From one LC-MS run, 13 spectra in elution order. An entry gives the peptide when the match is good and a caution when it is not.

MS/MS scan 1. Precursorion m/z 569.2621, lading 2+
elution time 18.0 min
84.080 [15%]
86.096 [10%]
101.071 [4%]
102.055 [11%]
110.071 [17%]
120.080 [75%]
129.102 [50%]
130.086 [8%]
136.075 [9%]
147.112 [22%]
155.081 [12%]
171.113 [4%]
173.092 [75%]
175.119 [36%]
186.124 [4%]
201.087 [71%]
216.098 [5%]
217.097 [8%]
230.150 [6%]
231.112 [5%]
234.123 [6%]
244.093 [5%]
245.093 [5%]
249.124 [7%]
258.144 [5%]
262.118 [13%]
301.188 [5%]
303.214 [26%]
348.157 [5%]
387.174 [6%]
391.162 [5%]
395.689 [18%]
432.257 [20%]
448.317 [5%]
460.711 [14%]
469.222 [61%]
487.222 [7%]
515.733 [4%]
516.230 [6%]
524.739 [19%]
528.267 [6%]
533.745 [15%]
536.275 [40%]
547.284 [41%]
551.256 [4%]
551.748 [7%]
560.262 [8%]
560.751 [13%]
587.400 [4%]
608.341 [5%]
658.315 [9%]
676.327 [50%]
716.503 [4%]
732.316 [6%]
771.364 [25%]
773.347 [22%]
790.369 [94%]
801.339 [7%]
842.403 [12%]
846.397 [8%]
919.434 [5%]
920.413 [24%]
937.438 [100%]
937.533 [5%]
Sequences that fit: {"AEFNEDEKR": "high"}
Modified residues: none
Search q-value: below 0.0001
Protein match: Lysine--tRNA ligase (lysS, A0A2D3L5L2)
Position in protein: 44-52
Neutral mass: 1136.510 Da
Matched peaks: 175.12: y1, 303.21: y2, 432.26: y3, 547.28: y4, 676.33: y5, 790.37: y6, 395.69: y6++, 937.44: y7, 469.22: y7++, 533.75: y8++, 201.09: b2, 348.16: b3, 658.32: y5-H2O, 773.35: y6-NH3, 387.17: y6-NH3++, 919.43: y7-H2O, 920.41: y7-NH3, 460.71: y7-NH3++, 524.74: y8-H2O++, 173.09: a2, 560.26: precursor-H2O++, 560.75: precursor-NH3++, 216.10: int. NE-CO, 230.15: int. EK-CO, 234.12: int. FN-CO, 244.09: int. NE, 258.14: int. EK, 262.12: int. FN, 391.16: int. EFN, 84.08: immonium K-NH3, 102.06: immonium E, 120.08: immonium F

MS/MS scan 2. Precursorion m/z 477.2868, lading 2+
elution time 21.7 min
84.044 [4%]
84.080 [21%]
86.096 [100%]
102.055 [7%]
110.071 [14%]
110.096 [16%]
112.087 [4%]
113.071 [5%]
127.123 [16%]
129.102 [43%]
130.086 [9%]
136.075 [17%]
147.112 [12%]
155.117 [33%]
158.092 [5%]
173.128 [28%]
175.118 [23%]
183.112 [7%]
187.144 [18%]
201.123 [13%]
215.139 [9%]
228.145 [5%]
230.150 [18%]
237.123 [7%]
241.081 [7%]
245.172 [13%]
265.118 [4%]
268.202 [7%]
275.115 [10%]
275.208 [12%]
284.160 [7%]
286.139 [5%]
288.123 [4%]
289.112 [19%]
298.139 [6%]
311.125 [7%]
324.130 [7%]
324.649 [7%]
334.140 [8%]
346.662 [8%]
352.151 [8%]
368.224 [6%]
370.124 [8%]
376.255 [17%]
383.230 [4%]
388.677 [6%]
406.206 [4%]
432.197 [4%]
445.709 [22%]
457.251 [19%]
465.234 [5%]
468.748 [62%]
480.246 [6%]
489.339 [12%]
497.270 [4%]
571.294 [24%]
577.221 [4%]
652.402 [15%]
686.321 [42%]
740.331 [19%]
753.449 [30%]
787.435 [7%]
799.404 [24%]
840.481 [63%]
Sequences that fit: {"ISTYITKK": "high"}
Modified residues: none
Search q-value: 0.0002
Neutral mass: 952.559 Da
Matched peaks: 147.11: y1, 275.21: y2, 376.26: y3, 489.34: y4, 245.17: y4++, 652.40: y5, 753.45: y6, 840.48: y7, 201.12: b2, 465.23: b4, 129.10: y1-H2O, 130.09: y1-NH3, 368.22: y6-H2O++, 183.11: b2-H2O, 284.16: b3-H2O, 173.13: a2, 334.14: int. STY-H2O, 352.15: int. STY, 84.08: immonium K-NH3, 86.10: immonium L/I, 136.08: immonium Y

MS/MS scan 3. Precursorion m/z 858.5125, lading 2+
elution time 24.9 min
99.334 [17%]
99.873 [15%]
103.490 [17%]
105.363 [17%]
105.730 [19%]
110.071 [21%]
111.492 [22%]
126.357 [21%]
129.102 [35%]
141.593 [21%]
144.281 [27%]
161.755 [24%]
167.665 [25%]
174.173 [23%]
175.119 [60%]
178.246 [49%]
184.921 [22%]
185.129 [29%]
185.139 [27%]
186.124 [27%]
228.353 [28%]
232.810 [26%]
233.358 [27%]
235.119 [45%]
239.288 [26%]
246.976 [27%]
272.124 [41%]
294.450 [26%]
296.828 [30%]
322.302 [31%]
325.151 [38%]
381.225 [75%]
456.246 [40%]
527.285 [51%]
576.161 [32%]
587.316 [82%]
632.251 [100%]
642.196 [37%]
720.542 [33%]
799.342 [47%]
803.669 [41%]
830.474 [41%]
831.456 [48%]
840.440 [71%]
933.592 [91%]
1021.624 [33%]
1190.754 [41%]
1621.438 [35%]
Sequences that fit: {"EAAALAAGKPLTLKPHK": "fairly high"}
Modified residues: none
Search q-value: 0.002
Neutral mass: 1715.010 Da
Matched peaks: 381.23: y3, 933.59: y8, 272.12: b3, 456.25: b5, 527.29: b6, 129.10: y1-H2O, 325.15: b4-H2O, 110.07: immonium H

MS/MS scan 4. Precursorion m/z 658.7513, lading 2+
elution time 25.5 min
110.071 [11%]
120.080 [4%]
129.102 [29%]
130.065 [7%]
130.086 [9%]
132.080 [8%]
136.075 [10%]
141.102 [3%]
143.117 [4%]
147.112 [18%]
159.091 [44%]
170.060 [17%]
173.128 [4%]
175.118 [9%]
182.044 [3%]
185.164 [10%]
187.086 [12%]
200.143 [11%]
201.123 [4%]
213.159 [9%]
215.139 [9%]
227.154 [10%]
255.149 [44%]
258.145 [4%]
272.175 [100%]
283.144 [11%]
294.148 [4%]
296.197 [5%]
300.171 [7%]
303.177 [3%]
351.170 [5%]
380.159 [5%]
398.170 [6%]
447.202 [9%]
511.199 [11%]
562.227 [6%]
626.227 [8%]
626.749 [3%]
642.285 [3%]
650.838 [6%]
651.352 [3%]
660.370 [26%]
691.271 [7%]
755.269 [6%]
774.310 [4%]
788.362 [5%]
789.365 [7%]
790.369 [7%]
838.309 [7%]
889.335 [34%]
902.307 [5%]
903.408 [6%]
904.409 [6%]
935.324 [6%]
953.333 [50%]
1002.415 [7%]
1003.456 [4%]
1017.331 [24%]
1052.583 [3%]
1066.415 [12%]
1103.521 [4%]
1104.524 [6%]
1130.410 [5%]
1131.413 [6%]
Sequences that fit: {"WIDM[+15.9949]EDC[+57.0215]GM[+15.9949]K": "high"}
Modified residues: oxidation on M4, carbamidomethylation on C7 and oxidation on M9
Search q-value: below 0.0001
Neutral mass: 1315.488 Da
Matched peaks: 147.11: y1, 294.15: y2, 351.17: y3, 511.20: y4, 626.23: y5, 755.27: y6, 902.31: y7, 1017.33: y8, 1130.41: y9, 300.17: b2, 562.23: b4, 691.27: b5, 129.10: y1-H2O, 130.09: y1-NH3, 447.20: y4-CH4SO, 838.31: y7-CH4SO, 953.33: y8-CH4SO, 1066.42: y9-CH4SO, 272.18: a2, 626.75: precursor-CH4SO++, 159.09: immonium W, 1131.41: y9 isotope

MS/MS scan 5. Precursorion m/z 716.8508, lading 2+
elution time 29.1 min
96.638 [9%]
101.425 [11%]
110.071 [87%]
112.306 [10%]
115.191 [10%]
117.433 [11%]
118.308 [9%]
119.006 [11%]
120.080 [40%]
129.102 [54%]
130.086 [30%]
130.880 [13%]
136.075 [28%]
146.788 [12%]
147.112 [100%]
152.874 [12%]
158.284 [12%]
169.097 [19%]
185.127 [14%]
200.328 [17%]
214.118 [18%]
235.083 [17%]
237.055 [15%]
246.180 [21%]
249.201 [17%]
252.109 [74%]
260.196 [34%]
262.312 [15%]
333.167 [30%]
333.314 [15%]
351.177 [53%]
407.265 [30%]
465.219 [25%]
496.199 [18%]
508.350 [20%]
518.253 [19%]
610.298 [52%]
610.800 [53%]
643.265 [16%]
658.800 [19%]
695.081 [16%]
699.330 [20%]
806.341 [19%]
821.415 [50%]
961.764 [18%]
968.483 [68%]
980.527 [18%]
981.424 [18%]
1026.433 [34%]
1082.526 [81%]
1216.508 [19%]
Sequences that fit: {"VNHNFGQNDFLK": "high"}
Modified residues: none
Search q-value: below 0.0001
Neutral mass: 1431.687 Da
Matched peaks: 147.11: y1, 260.20: y2, 407.27: y3, 821.42: y7, 968.48: y8, 1082.53: y9, 610.30: y10++, 214.12: b2, 351.18: b3, 465.22: b4, 1026.43: b9, 129.10: y1-H2O, 130.09: y1-NH3, 658.80: y11-NH3++, 333.17: b3-H2O, 252.11: int. NH, 110.07: immonium H, 120.08: immonium F, 610.80: y10++ isotope

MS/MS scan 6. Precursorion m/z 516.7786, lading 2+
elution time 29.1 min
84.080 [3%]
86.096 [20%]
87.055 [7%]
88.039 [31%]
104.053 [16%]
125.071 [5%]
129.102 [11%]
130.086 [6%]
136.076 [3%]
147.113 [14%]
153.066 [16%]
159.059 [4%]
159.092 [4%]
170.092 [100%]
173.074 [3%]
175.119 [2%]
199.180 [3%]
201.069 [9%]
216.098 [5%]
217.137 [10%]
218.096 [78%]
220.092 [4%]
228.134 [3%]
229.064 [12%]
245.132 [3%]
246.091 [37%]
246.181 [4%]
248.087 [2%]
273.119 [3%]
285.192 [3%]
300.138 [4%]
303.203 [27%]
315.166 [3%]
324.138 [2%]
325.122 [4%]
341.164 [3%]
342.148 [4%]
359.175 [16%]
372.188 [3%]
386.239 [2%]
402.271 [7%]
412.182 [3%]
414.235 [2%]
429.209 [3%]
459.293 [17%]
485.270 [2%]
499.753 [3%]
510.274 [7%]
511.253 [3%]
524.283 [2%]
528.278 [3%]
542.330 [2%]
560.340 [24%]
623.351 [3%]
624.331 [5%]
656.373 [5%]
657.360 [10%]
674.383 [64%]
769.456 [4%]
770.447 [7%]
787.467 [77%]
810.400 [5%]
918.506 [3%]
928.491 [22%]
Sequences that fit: {"NMLNTGVGVK": "high"}
Modified residues: none
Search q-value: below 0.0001
Neutral mass: 1031.543 Da
Matched peaks: 147.11: y1, 246.18: y2, 303.20: y3, 402.27: y4, 459.29: y5, 560.34: y6, 674.38: y7, 787.47: y8, 918.51: y9, 246.09: b2, 359.18: b3, 129.10: y1-H2O, 130.09: y1-NH3, 285.19: y3-H2O, 542.33: y6-H2O, 656.37: y7-H2O, 657.36: y7-NH3, 769.46: y8-H2O, 770.45: y8-NH3, 229.06: b2-NH3, 341.16: b3-H2O, 342.15: b3-NH3, 87.06: a1, 218.10: a2, 216.10: int. NT, 217.14: int. ML-CO, 228.13: int. LN, 245.13: int. ML, 273.12: int. NTG, 315.17: int. TGVG, 372.19: int. NTGV, 84.08: immonium K-NH3, 86.10: immonium L/I, 104.05: immonium M

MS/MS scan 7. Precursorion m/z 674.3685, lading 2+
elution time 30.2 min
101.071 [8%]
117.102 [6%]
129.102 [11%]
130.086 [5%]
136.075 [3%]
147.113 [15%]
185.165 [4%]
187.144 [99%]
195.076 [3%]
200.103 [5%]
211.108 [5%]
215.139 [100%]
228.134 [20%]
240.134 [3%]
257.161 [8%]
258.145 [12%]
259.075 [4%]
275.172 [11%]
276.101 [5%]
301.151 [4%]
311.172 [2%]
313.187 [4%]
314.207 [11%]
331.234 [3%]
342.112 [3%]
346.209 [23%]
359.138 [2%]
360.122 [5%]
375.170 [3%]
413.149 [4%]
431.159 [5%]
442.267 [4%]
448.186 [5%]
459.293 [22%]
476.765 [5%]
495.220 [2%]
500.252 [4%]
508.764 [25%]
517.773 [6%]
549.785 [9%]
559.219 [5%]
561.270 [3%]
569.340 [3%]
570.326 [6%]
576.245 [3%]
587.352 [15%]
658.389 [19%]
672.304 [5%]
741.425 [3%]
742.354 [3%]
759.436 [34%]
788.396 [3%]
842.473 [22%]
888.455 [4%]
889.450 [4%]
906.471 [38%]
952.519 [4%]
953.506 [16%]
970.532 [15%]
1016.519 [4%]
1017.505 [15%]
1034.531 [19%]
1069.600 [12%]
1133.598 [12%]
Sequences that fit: {"TLVQM[+15.9949]TAQLAQK": "high"}
Modified residues: oxidation on M5
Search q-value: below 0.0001
Neutral mass: 1346.722 Da
Matched peaks: 147.11: y1, 275.17: y2, 346.21: y3, 459.29: y4, 587.35: y5, 658.39: y6, 759.44: y7, 906.47: y8, 1034.53: y9, 517.77: y9++, 1133.60: y10, 215.14: b2, 314.21: b3, 442.27: b4, 889.45: b8, 129.10: y1-H2O, 130.09: y1-NH3, 257.16: y2-H2O, 258.15: y2-NH3, 570.33: y5-NH3, 741.43: y7-H2O, 842.47: y8-CH4SO, 888.46: y8-H2O, 970.53: y9-CH4SO, 1016.52: y9-H2O, 1017.51: y9-NH3, 508.76: y9-H2O++, 1069.60: y10-CH4SO, 187.14: a2, 200.10: int. AQ, 228.13: int. VQ, 276.10: int. QM[+15.9949], 301.15: int. TAQ, 313.19: int. AQL, 375.17: int. VQM[+15.9949], 448.19: int. QM[+15.9949]TA, 101.07: immonium Q

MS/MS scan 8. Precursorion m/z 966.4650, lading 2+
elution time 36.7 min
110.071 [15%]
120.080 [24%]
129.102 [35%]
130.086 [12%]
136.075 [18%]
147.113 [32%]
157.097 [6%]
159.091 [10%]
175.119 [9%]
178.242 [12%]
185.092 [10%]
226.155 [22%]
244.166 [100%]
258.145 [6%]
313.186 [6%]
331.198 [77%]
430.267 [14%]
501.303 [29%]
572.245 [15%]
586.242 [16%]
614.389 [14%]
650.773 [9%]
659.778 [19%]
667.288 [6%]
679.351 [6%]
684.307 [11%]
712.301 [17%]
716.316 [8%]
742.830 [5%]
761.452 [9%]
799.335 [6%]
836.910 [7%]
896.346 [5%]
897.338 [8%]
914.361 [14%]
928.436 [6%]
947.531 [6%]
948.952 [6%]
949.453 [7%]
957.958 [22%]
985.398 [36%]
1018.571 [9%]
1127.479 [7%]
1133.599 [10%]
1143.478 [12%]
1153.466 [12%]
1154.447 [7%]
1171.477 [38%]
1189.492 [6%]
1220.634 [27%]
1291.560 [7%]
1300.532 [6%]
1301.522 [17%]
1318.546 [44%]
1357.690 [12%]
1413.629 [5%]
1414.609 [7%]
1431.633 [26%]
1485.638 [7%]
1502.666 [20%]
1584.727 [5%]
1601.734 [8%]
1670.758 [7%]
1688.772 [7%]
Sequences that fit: {"TGTSNNHSDAWFIAVSPK": "high"}
Modified residues: none
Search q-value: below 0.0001
Neutral mass: 1930.915 Da
Matched peaks: 147.11: y1, 244.17: y2, 331.20: y3, 430.27: y4, 501.30: y5, 614.39: y6, 761.45: y7, 947.53: y8, 1018.57: y9, 1133.60: y10, 1220.63: y11, 1357.69: y12, 679.35: y12++, 836.91: y15++, 712.30: b7, 799.34: b8, 914.36: b9, 985.40: b10, 1171.48: b11, 586.24: b11++, 1318.55: b12, 659.78: b12++, 1431.63: b13, 716.32: b13++, 1502.67: b14, 1601.73: b15, 1688.77: b16, 129.10: y1-H2O, 130.09: y1-NH3, 226.16: y2-H2O, 313.19: y3-H2O, 896.35: b9-H2O, 897.34: b9-NH3, 1153.47: b11-H2O, 1154.45: b11-NH3, 1300.53: b12-H2O, 1301.52: b12-NH3, 650.77: b12-H2O++, 1413.63: b13-H2O, 1414.61: b13-NH3, 1485.64: b14-NH3, 742.83: b14-H2O++, 1670.76: b16-H2O, 684.31: a7, 1143.48: a11, 957.96: precursor-NH3++, 157.10: int. SP-CO, 185.09: int. SP, 258.15: int. AVS, 110.07: immonium H, 120.08: immonium F, 159.09: immonium W

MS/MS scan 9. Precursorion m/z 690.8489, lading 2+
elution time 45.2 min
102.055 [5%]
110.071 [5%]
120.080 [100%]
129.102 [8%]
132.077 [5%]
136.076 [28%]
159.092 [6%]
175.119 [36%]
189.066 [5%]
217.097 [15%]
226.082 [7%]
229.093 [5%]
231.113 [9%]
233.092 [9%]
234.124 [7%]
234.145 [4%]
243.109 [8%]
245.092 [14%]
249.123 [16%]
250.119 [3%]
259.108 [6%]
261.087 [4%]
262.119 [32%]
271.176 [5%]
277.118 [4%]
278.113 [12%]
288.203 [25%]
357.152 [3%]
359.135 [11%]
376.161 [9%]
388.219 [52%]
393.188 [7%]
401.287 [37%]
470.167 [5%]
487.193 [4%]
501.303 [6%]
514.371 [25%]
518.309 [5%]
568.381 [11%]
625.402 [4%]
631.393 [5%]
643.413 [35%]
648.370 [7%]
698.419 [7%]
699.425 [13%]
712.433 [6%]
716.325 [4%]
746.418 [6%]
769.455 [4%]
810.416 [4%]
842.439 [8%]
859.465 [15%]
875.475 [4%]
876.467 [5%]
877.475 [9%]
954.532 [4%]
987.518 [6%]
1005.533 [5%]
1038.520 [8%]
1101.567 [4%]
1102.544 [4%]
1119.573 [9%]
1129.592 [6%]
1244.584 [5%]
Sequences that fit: unidentified
Neutral mass: 1379.683 Da

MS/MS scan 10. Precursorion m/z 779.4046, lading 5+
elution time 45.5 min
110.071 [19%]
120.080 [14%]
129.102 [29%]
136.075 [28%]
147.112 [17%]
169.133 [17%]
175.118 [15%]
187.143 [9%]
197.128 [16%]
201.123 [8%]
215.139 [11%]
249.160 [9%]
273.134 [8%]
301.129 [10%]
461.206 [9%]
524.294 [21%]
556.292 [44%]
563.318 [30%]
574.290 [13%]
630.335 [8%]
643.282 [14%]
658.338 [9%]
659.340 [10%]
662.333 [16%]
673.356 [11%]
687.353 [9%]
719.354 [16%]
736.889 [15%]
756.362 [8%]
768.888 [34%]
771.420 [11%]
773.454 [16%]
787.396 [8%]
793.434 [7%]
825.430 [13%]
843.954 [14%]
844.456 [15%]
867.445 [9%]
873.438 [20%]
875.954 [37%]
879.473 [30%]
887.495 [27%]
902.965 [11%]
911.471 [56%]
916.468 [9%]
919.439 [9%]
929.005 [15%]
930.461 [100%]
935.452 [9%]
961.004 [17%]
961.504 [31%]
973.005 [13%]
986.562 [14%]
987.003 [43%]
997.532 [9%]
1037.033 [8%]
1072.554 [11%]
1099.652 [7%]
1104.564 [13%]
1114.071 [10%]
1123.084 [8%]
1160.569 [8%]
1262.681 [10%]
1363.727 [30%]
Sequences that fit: {"HYDNILYQIRPAFGGNIVATIVNPDHRPQM[+15.9949]ATVR": "fairly high"}
Modified residues: oxidation on M30
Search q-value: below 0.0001
Neutral mass: 3891.987 Da
Matched peaks: 175.12: y1, 556.29: y9++, 662.33: y11++, 719.35: y12++, 768.89: y13++, 825.43: y14++, 875.95: y15++, 911.47: y16++, 961.00: y17++, 301.13: b2, 643.28: b5, 756.36: b6, 1160.57: b9, 873.44: b15++, 930.46: b16++, 987.00: b17++, 658.34: b17+++, 524.29: y9-CH4SO++, 630.34: y11-CH4SO++, 687.35: y12-CH4SO++, 736.89: y13-CH4SO++, 793.43: y14-CH4SO++, 843.95: y15-CH4SO++, 867.45: y15-NH3++, 879.47: y16-CH4SO++, 902.97: y16-NH3++, 929.01: y17-CH4SO++, 1123.08: y21-NH3++, 1114.07: b20-NH3++, 273.13: a2, 187.14: int. TI-CO, 197.13: int. TI-H2O, 201.12: int. TV, 215.14: int. TI, 110.07: immonium H, 120.08: immonium F, 136.08: immonium Y, 844.46: y15-CH4SO++ isotope, 961.50: y17++ isotope

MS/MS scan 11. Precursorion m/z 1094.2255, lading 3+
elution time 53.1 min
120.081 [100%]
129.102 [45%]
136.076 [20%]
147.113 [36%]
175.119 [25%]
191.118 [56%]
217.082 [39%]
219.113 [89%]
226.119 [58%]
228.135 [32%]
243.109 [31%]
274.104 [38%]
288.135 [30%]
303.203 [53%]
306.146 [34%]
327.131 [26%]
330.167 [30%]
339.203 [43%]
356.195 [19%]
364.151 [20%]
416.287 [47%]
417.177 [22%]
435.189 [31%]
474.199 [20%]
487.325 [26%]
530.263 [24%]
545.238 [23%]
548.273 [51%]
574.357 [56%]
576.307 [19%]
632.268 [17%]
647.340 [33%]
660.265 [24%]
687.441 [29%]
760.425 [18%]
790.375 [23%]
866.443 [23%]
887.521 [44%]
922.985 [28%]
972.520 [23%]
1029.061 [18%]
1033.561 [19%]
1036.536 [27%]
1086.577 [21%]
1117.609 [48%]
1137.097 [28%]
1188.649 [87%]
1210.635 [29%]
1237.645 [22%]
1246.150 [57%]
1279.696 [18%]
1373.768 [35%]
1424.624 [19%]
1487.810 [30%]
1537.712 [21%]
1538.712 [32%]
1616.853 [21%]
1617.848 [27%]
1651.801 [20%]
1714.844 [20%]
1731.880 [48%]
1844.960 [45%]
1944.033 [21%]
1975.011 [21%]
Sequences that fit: {"FASEGANIAFTDLVIDENGKATEAEISALGVK": "high"}
Modified residues: none
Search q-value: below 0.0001
Protein match: 3-oxoacyl-[acyl-carrier-protein] reductase (fabG, A0A2M8M3H7)
Position in protein: 26-57
Neutral mass: 3279.655 Da
Matched peaks: 147.11: y1, 303.20: y3, 416.29: y4, 487.33: y5, 574.36: y6, 687.44: y7, 887.52: y9, 1117.61: y11, 1188.65: y12, 1373.77: y14, 1487.81: y15, 1616.85: y16, 1731.88: y17, 866.44: y17++, 1844.96: y18, 922.99: y18++, 1944.03: y19, 972.52: y19++, 1029.06: y20++, 1086.58: y21++, 1137.10: y22++, 1210.64: y23++, 1246.15: y24++, 219.11: b2, 306.15: b3, 435.19: b4, 790.38: b8, 129.10: y1-H2O, 1714.84: y17-NH3, 1237.65: y24-NH3++, 288.14: b3-H2O, 417.18: b4-H2O, 474.20: b5-H2O, 545.24: b6-H2O, 660.27: b7-NH3, 191.12: a2, 217.08: int. SE, 228.14: int. NI, 243.11: int. GAN, 274.10: int. SEG, 330.17: int. TDL, 356.20: int. GANI, 364.15: int. FTD, 120.08: immonium F, 1617.85: y16 isotope

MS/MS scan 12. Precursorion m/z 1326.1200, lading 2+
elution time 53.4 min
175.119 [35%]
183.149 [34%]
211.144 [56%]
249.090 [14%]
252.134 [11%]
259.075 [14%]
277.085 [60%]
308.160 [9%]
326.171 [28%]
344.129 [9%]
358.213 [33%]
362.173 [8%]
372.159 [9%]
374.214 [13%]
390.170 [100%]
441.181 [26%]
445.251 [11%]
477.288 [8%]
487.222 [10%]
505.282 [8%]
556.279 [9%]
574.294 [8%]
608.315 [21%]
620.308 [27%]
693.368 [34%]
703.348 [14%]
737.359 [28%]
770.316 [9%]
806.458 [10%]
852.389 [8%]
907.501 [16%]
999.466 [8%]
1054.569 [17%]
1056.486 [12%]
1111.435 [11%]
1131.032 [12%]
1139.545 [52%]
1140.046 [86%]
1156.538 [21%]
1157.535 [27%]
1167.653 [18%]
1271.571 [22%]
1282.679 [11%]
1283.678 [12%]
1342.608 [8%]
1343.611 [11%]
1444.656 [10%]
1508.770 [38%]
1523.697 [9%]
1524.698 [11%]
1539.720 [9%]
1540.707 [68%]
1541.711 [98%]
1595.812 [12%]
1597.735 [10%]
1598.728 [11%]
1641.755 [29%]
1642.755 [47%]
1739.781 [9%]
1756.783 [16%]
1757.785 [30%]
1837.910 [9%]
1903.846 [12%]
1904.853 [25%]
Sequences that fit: {"STANPPMDQNSPEDIFTLGNYLAR": "fairly high"}
Modified residues: none
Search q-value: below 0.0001
Neutral mass: 2650.225 Da
Matched peaks: 175.12: y1, 693.37: y6, 806.46: y7, 907.50: y8, 1054.57: y9, 1167.65: y10, 1282.68: y11, 1508.77: y13, 1595.81: y14, 1837.91: y16, 1139.55: y20++, 505.28: y4-NH3, 1131.03: y20-NH3++, 1140.05: y20++ isotope, 1283.68: y11 isotope
Likely co-fragmented peptide: M[+15.9949]EIPLFFDTPTANTGFNEYAAQR, 2+, precursor 1325.12. Ions: 277.09: b2, 374.21: y3, 390.17: b3, 445.25: y4, 487.22: b4, 608.32: y5, 737.36: y6, 1156.54: y10, 1539.72: y14

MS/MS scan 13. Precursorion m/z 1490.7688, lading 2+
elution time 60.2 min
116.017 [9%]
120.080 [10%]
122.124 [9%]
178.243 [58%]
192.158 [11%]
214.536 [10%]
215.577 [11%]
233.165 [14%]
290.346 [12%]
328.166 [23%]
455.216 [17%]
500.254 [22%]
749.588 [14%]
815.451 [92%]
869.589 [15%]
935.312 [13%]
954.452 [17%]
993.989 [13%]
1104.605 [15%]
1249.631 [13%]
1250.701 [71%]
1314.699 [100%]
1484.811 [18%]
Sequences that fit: {"FLSQPFTVAEQFTGIPGVM[+15.9949]VPIEDTIK": "low"}
Neutral mass: 2979.523 Da
Matched peaks: 815.45: y7, 1314.70: y12, 1484.81: y14, 1250.70: y12-CH4SO, 233.17: a2, 455.22: int. PIED, 500.25: int. PGVM[+15.9949]V, 120.08: immonium F

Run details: Sample source (organism): Prevotella intermedia ATCC 25611 = DSM 20706. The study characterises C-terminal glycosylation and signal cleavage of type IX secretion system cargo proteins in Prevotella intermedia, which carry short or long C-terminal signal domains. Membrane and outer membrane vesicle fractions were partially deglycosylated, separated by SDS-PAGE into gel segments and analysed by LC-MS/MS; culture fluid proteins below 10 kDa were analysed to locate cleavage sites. Sample conditions: strain: ATCC 25611; medium: brain-heart infusion and tryptic soy broth with hemin, vitamin K and cysteine; time: 24 h growth. The peptides result from digestion with trypsin. Acquisition was done on Orbitrap Fusion Lumos.